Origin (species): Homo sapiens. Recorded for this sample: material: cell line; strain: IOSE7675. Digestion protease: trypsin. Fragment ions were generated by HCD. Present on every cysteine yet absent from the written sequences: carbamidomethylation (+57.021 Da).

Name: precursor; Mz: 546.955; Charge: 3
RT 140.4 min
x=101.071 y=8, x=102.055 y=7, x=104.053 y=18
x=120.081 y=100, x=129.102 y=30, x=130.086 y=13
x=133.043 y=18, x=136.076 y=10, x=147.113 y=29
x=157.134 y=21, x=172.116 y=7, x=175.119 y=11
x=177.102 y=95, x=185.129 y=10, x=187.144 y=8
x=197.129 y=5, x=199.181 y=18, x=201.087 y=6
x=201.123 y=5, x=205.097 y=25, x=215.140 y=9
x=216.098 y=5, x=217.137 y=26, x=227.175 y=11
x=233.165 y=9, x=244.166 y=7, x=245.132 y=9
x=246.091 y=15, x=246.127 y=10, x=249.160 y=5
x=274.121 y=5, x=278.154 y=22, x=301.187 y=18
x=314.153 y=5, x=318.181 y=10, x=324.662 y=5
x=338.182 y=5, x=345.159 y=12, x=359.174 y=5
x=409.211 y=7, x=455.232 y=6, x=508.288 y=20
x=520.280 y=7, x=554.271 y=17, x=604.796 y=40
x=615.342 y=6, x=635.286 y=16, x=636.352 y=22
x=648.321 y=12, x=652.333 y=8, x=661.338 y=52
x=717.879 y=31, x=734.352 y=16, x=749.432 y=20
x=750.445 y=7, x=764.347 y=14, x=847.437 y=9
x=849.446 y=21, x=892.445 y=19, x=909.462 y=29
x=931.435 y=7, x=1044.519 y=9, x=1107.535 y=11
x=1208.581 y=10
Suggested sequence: GFILTSQKEDEIMK [99%]
PTMs: none
Formula: C72H119N17O24S
Calculated monoisotopic mass: 1637.8335 Da
Share of listed intensity explained: 62%
From protein: Tumor necrosis factor ligand superfamily member 4 (TNFSF4, P23510)
Location: 74-87
Taxon: Homo sapiens
Observed mass: 1637.843 Da
Residues whose order the peaks leave open: G1-F2, S6-Q7, E9-D10, E11-I12
Matched peaks:
| m/z | ion |
|---|---|
| 101.071 | imm Q |
| 102.055 | imm E |
| 104.053 | imm M |
| 120.081 | imm F |
| 129.102 | y_1-H2O |
| 130.086 | y_1-NH3 |
| 147.113 | y_1 |
| 177.102 | a_2 |
| 187.144 | int(LT-CO) |
| 197.129 | int(LT-H2O) |
| 199.181 | int(IL-CO) |
| 205.097 | b_2 |
| 215.140 | int(LT) |
| 216.098 | int(SQ) |
| 217.137 | int(IM-CO) |
| 227.175 | int(IL) |
| 245.132 | int(IM) |
| 278.154 | y_2 |
| 318.181 | b_3 |
| 520.280 | y_4 |
| 554.271 | y_9++ |
| 604.796 | y_10++ |
| 652.333 | y_11-H2O++ |
| 661.338 | y_11++ |
| 717.879 | y_12++ |
| 764.347 | y_6 |
| 892.445 | y_7 |
| 1107.535 | y_9 |
| 1208.581 | y_10 |